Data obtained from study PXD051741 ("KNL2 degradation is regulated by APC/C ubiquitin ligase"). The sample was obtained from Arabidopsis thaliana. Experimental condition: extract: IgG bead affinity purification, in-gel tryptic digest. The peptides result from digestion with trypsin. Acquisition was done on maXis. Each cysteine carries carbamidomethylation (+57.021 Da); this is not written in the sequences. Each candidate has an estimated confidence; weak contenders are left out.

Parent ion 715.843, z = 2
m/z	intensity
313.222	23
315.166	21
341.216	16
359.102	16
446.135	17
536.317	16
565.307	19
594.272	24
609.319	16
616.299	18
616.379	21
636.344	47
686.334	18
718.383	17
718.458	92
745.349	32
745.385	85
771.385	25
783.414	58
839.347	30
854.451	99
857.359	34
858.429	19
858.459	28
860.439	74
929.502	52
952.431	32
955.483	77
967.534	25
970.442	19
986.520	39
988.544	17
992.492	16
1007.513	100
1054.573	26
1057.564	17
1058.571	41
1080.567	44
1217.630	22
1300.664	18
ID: ESCSIAFAFSGVR (0.99)
Mods: only the fixed ones
Formula: C62H95N17O20S
Theoretical neutral mass: 1429.6660 Da
Explained intensity: 22%
Bond coverage: 6 of 12
Neutral mass: 1429.671 Da
Stretches of unproven order: E1-C3, F9-R13
Fragment matches:
* 359.102 = b3-H2O
* 446.135 = b4-H2O
* 565.307 = y5
* 636.344 = y6
* 783.414 = y7
* 854.451 = y8
* 967.534 = y9
* 1054.573 = y10